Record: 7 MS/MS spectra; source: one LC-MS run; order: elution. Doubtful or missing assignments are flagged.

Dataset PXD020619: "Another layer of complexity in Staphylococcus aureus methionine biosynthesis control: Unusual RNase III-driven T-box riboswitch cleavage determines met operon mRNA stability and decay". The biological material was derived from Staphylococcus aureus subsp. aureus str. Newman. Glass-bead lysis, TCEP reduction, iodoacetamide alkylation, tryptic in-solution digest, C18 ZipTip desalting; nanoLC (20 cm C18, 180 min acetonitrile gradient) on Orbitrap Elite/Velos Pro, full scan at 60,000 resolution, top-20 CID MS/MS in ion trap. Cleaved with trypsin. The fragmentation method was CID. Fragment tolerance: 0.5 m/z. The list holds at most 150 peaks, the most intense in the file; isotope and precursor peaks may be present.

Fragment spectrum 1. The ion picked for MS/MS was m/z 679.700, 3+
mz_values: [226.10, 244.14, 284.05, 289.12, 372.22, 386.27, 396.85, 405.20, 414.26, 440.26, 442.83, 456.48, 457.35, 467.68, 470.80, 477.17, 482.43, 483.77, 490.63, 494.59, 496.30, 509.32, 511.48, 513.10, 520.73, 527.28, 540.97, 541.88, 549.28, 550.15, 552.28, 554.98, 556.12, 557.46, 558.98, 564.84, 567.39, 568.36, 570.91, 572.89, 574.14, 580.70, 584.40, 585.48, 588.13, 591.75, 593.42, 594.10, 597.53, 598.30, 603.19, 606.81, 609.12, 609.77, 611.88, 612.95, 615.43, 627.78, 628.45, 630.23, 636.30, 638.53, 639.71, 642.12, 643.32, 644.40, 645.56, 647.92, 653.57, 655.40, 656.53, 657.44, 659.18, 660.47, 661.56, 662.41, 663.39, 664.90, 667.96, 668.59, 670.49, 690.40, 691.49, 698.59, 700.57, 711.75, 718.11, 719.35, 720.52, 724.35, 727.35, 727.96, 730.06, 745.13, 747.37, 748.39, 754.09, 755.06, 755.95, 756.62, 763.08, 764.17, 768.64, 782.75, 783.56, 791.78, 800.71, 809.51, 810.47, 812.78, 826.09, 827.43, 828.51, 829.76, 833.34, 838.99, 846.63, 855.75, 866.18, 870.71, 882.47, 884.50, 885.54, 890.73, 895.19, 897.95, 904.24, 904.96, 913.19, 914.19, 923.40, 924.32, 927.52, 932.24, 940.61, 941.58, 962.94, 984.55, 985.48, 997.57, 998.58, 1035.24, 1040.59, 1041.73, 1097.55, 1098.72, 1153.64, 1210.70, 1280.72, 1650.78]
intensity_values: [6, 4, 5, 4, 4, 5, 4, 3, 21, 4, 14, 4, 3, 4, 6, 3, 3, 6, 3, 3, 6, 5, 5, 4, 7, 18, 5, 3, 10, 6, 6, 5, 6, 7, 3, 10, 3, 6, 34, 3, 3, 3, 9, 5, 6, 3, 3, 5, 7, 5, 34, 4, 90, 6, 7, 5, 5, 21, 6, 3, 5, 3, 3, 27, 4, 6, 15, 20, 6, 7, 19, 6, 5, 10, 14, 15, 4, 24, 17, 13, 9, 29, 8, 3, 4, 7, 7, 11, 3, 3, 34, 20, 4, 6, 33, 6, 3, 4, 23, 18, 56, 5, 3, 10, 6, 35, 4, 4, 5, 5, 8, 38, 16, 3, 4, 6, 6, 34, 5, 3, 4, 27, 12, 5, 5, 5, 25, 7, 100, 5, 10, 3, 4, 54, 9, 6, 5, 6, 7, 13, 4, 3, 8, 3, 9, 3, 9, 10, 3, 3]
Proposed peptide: LVDK(cam)AAQSNLIHSNKADR (confidence 0.45) or (cam)-LVDKAAQSNLIHSNKADR (confidence 0.20) or LVD(cam)KAAQSNLIHSNKADR (confidence 0.05) or something unlisted (confidence 0.30)
Localization is not certain.
Peak labels (first sequence): [(603.19, "y5"), (690.40, "y6 +S"), (827.43, "y7 +H"), (414.26, "y7++"), (940.61, "y8 +I"), (527.28, "y9++ +L"), (627.78, "y11++ +SN"), (727.35, "y13++ +AQ"), (763.08, "y14++ +A"), (855.75, "y15++ +K(cam)"), (570.91, "y15+++"), (913.19, "y16++ +D"), (609.12, "y16+++"), (642.12, "y17+++ +V"), (655.40, "b6"), (984.55, "b9 +QSN"), (1097.55, "b10 +L"), (549.28, "b10++"), (1210.70, "b11 +I"), (932.24, "b17++"), (584.40, "b5 or y10++"), (691.49, "y6 M+1"), (828.51, "y7 M+1"), (941.58, "y8 M+1"), (1098.72, "b10 M+1")]

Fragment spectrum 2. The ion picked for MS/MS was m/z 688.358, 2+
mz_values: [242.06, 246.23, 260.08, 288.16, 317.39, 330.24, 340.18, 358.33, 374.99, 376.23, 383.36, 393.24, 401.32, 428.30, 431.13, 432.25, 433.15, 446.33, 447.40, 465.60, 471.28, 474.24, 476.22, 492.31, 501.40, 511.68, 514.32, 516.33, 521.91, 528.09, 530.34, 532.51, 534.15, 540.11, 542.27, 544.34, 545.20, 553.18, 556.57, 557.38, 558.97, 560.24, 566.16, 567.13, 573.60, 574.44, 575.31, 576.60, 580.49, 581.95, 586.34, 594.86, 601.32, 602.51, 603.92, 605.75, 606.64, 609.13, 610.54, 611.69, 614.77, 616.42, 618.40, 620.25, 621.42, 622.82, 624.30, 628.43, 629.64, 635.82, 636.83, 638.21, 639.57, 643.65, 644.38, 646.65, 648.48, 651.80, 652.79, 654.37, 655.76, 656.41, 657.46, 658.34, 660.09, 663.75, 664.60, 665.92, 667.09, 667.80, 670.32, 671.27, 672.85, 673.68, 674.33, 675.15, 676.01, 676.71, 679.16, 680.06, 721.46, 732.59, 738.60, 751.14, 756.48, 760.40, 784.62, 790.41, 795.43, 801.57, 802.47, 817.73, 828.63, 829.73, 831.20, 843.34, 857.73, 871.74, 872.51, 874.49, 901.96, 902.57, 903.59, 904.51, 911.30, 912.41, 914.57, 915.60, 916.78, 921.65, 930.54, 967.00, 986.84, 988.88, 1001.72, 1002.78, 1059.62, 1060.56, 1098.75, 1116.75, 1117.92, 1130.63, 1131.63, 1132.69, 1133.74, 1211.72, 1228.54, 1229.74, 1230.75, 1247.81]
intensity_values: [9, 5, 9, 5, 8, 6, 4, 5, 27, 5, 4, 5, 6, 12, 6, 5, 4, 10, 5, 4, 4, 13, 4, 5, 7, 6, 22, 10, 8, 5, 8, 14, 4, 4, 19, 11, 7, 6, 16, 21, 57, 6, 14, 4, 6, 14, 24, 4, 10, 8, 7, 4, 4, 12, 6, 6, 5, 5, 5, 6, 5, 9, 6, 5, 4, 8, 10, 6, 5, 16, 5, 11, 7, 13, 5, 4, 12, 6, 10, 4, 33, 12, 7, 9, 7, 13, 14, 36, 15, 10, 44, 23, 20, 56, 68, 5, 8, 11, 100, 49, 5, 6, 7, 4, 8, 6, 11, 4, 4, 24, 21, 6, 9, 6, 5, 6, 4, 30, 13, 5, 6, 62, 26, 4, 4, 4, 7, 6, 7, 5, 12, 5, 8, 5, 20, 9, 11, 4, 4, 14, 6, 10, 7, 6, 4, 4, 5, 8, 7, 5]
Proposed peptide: (cam)-SDDVTKVQEAVK (confidence 0.85) or something unlisted (confidence 0.15)
Modifications: carbamidomethylation on the N-terminus | From protein: Phosphate acetyltransferase (pta, P65862) | Residues: 211-222 | Organism: Staphylococcus aureus
Peak labels: [(246.23, "y2 +VK"), (317.39, "y3 +A"), (446.33, "y4 +E"), (574.44, "y5 +Q"), (673.68, "y6 +V"), (801.57, "y7 +K"), (902.57, "y8 +T"), (1001.72, "y9 +V"), (1116.75, "y10 +D"), (558.97, "y10++"), (616.42, "y11++ +D"), (260.08, "b2 +(cam)-SD"), (474.24, "b4 +DV"), (575.31, "b5 +T"), (930.54, "b8 +KVQ"), (1059.62, "b9 +E"), (1130.63, "b10 +A"), (1229.74, "b11 +V"), (428.30, "y4-H2O"), (656.41, "y6-NH3"), (1098.75, "y10-H2O"), (242.06, "b2-H2O"), (1211.72, "b11-H2O"), (557.38, "y5-NH3 or b5-H2O"), (679.16, "prec-H2O++"), (657.46, "y6-NH3 M+1"), (903.59, "y8 M+1"), (1002.78, "y9 M+1"), (1060.56, "b9 M+1"), (1117.92, "y10 M+1"), (1131.63, "b10 M+1"), (1230.75, "b11 M+1")]

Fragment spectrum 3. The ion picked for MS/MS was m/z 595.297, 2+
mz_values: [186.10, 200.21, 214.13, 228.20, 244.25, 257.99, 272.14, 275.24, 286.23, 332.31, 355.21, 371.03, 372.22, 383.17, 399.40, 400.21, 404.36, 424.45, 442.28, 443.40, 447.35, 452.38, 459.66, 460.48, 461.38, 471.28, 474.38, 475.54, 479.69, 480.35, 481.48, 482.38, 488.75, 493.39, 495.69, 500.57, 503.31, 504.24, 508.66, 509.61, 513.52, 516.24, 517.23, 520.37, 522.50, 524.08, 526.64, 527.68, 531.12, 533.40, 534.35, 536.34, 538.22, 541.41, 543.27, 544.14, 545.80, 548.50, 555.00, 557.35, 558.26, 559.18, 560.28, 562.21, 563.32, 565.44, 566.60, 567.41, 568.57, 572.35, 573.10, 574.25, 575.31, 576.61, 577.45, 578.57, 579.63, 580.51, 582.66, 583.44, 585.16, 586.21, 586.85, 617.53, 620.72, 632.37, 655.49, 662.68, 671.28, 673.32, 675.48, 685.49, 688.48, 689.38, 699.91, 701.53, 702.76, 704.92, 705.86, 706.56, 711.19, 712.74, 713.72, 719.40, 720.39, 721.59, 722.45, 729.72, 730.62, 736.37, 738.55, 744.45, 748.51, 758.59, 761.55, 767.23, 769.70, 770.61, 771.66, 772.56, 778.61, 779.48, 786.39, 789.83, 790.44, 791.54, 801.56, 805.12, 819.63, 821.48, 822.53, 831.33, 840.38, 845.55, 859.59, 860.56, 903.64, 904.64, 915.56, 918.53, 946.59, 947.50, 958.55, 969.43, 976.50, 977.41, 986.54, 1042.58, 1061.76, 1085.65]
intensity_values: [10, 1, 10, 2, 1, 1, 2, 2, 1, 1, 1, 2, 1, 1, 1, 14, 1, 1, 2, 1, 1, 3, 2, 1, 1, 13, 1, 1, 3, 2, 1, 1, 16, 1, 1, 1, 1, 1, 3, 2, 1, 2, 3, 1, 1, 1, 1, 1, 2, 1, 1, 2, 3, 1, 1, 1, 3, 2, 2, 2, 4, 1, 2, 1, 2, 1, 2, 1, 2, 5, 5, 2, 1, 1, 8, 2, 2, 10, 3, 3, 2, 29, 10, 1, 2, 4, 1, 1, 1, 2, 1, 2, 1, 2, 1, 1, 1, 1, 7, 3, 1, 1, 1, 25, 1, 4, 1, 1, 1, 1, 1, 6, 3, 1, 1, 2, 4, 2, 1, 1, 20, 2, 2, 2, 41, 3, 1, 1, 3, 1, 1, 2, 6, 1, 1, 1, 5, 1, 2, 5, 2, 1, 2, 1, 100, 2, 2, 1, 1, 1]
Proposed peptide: unidentified

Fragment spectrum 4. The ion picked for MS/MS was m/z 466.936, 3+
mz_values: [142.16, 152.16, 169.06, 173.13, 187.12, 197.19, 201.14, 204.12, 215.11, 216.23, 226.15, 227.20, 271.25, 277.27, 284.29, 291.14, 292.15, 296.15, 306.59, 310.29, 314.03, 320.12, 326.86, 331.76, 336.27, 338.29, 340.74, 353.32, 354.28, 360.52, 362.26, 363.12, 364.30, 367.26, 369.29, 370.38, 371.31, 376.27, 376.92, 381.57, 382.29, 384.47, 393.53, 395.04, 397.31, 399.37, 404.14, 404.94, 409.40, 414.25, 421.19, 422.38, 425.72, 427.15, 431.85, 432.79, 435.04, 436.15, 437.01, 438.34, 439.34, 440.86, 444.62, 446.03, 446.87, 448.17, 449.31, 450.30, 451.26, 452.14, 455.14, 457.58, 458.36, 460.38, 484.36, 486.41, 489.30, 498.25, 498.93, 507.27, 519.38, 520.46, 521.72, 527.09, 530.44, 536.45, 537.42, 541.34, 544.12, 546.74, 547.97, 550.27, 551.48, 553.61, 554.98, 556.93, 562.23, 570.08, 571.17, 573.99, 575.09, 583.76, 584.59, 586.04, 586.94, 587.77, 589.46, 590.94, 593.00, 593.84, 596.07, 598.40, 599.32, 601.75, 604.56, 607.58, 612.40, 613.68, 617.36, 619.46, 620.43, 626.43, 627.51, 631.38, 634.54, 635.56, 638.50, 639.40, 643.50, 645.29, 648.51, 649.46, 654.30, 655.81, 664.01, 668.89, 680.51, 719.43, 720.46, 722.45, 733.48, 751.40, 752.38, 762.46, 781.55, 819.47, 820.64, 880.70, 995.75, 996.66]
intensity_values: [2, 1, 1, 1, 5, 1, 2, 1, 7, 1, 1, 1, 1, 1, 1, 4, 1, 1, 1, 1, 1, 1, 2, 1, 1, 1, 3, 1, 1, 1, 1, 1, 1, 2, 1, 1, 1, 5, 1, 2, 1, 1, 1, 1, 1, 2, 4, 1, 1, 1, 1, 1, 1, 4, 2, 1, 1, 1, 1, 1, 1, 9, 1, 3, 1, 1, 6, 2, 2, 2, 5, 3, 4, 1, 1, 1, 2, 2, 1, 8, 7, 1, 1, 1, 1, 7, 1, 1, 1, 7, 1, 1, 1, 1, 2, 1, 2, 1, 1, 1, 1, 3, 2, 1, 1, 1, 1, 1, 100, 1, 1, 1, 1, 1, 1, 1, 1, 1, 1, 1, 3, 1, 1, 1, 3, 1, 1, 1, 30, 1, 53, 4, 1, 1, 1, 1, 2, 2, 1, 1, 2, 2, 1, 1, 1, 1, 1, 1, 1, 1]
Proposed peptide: unidentified

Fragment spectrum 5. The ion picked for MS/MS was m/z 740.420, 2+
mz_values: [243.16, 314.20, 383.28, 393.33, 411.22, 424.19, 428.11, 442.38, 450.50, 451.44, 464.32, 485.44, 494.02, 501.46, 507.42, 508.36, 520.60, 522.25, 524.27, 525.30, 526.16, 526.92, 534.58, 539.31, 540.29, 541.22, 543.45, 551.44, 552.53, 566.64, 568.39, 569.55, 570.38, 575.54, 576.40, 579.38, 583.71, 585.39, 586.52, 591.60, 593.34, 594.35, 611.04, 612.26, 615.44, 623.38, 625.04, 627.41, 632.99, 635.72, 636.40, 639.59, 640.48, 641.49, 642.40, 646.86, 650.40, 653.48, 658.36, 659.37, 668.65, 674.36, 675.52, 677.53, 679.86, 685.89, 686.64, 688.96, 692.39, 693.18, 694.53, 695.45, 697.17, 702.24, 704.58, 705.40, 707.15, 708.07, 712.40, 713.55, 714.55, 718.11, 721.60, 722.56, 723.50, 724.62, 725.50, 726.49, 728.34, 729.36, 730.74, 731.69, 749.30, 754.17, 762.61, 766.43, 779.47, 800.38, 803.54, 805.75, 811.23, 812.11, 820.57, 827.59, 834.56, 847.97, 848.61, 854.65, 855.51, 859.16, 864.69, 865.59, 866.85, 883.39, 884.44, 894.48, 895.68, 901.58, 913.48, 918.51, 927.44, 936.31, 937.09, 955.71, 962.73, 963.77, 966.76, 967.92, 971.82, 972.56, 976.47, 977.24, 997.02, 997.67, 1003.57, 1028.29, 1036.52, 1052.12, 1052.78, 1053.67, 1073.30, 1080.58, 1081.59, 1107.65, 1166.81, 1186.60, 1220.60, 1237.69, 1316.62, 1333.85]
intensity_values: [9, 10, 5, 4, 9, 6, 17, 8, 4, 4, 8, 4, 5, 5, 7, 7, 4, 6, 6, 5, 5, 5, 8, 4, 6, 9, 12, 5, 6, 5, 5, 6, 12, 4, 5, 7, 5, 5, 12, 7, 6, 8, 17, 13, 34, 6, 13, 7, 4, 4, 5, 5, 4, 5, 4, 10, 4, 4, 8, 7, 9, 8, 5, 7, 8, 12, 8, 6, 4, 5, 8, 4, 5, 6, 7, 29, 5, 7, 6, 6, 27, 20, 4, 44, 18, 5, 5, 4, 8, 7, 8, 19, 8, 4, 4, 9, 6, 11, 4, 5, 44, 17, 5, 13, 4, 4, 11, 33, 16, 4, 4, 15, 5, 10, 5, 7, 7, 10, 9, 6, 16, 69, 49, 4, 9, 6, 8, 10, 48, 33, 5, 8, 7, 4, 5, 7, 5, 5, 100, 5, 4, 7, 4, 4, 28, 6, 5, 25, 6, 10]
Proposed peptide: (cam)-GQANPQLVNQLLK (confidence 0.50) or something unlisted (confidence 0.50)
Peak labels: [(501.46, "y4"), (615.44, "y5 +N"), (714.55, "y6 +V"), (827.59, "y7 +L"), (955.71, "y8 +Q"), (1052.78, "y9 +P"), (1166.81, "y10 +N"), (1237.69, "y11 +A"), (243.16, "b2 +(cam)-GQ"), (314.20, "b3 +A"), (428.11, "b4 +N"), (653.48, "b6 +PQ"), (766.43, "b7 +L"), (865.59, "b8 +V"), (1107.65, "b10 +NQ"), (1333.85, "b12 +LL"), (411.22, "b4-NH3"), (636.40, "b6-NH3"), (749.30, "b7-NH3"), (848.61, "b8-NH3"), (731.69, "prec-H2O++"), (1053.67, "y9 M+1")]

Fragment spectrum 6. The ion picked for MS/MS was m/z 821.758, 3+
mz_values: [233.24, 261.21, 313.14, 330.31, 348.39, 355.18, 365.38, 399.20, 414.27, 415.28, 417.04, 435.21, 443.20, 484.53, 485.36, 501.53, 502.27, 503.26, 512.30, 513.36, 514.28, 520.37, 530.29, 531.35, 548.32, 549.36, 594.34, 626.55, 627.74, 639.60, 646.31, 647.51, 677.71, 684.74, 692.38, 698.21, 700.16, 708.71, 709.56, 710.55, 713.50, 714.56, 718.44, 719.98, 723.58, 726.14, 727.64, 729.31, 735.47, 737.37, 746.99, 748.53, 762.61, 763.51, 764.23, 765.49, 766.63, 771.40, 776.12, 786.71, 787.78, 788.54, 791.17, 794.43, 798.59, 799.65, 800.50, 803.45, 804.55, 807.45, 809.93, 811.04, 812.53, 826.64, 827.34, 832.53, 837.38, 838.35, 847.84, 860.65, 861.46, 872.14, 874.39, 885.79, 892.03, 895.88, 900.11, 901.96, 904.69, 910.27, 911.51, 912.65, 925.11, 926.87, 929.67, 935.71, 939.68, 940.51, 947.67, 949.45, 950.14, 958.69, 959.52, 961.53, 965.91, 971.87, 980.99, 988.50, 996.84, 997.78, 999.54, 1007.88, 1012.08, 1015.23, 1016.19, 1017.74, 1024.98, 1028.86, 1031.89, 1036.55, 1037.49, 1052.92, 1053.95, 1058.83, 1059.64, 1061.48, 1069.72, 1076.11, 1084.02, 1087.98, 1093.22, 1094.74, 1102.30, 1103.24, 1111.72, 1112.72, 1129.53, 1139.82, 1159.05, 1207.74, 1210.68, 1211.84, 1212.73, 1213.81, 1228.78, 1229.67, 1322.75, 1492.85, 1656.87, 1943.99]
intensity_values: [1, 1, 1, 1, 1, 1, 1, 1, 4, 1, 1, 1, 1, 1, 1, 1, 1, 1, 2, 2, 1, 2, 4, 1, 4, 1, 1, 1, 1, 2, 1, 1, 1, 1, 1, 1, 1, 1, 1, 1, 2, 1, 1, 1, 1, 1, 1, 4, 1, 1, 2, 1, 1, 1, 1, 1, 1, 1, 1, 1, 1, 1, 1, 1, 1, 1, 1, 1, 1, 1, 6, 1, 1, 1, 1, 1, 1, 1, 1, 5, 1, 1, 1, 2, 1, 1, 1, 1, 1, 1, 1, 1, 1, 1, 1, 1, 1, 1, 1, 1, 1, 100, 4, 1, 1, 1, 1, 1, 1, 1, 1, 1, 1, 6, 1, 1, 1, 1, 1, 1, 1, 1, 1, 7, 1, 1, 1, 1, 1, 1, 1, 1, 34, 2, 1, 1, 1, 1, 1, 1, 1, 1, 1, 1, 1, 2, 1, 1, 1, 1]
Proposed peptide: FLSSLPVGGIGLDFVHDN(deam)GYNLK (confidence 0.35) or FLSSLPVGGLGLDFVHDN(deam)GYNLK (confidence 0.35) or FLSSLPVGGIGLDFVHDNGYN(deam)LK (confidence 0.05) or something unlisted (confidence 0.25)
Peak labels (first sequence): [(860.65, "y16++"), (958.69, "y18++ +PV"), (1015.23, "y19++ +L"), (1058.83, "y20++ +S"), (1102.30, "y21++ +S"), (548.32, "b5"), (530.29, "b5-H2O"), (531.35, "b5-H2O M+1"), (549.36, "b5 M+1")]

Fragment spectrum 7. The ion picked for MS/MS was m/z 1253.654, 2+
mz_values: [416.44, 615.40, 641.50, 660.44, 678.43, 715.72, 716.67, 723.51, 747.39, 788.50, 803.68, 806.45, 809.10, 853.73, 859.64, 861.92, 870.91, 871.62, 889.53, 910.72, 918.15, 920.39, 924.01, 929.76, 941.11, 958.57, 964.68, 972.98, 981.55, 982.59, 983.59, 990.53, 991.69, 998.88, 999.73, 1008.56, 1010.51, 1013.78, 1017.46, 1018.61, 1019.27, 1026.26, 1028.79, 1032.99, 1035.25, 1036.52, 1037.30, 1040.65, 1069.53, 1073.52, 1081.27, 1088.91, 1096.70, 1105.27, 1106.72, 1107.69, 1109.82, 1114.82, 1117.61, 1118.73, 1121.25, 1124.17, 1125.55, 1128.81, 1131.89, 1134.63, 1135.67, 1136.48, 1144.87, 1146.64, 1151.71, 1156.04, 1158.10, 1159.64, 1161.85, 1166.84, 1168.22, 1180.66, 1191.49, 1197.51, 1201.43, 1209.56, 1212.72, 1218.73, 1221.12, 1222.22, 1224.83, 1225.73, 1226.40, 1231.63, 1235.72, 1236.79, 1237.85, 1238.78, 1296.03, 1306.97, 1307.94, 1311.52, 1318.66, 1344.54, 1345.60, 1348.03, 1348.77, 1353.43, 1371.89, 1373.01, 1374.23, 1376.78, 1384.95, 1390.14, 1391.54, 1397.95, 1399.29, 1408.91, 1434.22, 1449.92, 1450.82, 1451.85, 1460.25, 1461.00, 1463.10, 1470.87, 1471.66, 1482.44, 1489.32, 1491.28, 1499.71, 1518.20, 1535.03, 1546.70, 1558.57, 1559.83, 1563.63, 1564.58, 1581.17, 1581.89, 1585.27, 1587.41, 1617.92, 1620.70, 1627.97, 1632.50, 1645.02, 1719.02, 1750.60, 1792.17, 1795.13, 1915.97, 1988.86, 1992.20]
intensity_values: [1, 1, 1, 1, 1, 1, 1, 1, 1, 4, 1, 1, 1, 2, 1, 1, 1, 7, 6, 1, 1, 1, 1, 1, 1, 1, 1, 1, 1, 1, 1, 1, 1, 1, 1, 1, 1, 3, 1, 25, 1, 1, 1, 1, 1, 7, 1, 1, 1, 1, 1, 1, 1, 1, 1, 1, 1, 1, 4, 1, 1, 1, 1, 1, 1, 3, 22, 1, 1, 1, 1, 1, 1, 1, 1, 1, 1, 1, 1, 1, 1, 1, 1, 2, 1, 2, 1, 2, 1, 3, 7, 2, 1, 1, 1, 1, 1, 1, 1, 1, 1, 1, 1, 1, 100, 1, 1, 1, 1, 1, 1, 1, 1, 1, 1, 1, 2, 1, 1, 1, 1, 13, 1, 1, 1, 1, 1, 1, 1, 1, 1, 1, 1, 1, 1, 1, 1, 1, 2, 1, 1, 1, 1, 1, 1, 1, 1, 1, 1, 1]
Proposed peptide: (+26)-LYIDEQTFVPC(cam)TPLGIMEILK (confidence 0.35) or something unlisted (confidence 0.65)
Peak labels: [(1013.78, "y9"), (1371.89, "y12 +PC(cam)T"), (1470.87, "y13 +V"), (1617.92, "y14 +F"), (788.50, "b6"), (889.53, "b7 +T"), (1036.52, "b8 +F"), (1135.67, "b9 +V"), (871.62, "b7-H2O"), (1018.61, "b8-H2O"), (1117.61, "b9-H2O"), (1136.48, "b9 M+1"), (1373.01, "y12 M+1")]